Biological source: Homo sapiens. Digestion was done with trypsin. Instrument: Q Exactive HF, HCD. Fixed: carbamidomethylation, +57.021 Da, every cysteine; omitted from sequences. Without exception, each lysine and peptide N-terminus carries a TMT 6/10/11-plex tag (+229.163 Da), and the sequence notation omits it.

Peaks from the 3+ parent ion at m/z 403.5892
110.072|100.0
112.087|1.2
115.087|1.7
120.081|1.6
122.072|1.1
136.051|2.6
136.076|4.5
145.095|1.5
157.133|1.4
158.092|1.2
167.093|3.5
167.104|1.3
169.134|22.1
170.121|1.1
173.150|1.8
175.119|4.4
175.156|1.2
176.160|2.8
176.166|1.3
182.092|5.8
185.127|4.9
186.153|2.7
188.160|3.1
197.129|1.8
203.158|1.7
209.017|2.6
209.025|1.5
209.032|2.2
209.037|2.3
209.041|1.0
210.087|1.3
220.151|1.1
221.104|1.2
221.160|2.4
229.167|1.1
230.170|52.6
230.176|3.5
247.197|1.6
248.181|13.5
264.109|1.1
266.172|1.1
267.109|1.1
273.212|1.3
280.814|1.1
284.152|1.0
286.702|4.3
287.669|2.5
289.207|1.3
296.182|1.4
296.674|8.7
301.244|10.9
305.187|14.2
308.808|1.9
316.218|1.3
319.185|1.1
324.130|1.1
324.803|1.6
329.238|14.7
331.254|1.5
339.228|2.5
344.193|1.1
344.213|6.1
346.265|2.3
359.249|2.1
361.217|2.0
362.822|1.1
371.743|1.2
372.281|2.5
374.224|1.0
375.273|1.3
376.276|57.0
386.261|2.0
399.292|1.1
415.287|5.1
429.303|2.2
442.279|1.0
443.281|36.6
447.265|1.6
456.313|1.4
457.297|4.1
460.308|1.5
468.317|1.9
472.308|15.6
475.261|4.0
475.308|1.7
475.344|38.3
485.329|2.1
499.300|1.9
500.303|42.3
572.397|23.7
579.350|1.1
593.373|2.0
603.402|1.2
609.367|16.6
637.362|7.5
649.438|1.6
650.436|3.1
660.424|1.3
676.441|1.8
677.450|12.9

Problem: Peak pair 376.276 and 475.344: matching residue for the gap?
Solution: A difference of 99.068 is observed; it matches valine (V), residue mass 99.068.

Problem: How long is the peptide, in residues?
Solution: Number of residues: 7.

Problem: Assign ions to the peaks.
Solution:
* 110.07 = immonium H
* 169.13 = internal-PV-CO
* 197.13 = internal-PV
* 230.17 = whole tag
* 286.70 = y3++
* 301.24 = a1
* 319.19 = b4++
* 329.24 = b1
* 359.25 = y1-NH3
* 376.28 = y1
* 415.29 = a2
* 443.28 = b2
* 472.31 = a3
* 475.34 = y2
* 500.30 = b3
* 572.40 = y3
* 609.37 = a4
* 637.36 = b4

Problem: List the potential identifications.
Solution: VNGHPVK (confident)

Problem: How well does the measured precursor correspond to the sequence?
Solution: The deviation from the calculated m/z of 403.5887 is +1.2 ppm.

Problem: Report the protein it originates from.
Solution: Protein DDI1 homolog 2 (DDI2, Q5TDH0), residues 242 to 248.

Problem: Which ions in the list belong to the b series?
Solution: b1, b2, b3 and b4.

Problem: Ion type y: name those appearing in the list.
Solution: y1, y2 and y3.